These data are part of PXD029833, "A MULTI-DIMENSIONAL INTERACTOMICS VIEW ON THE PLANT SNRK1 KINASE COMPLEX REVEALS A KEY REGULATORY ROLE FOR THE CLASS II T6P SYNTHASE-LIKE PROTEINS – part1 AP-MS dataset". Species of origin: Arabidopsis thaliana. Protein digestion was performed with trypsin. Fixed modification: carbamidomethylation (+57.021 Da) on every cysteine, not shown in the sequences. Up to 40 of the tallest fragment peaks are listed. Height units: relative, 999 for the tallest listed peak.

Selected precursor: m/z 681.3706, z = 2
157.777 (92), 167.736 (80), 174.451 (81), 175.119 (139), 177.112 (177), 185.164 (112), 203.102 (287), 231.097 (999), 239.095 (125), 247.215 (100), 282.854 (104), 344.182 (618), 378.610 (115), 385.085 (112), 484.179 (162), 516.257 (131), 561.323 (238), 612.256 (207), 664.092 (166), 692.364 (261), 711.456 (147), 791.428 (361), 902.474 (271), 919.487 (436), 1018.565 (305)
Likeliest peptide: TELVQVMVDVTK (near certain)
Modified residues: none | Elemental formula: C59H104N14O20S | Calculated monoisotopic mass: 1360.7272 Da | Mass error: -0.4 ppm | Matched intensity: 65% | Backbone bonds with an ion: 6 of 11 | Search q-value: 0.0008 | Neutral mass: 1360.727 Da
Identified fragments: a2 = 203.102, b2 = 231.097, b3 = 344.182, y5 = 561.323, y6 = 692.364, y7 = 791.428, y8-17 = 902.474, y8 = 919.487, y9 = 1018.565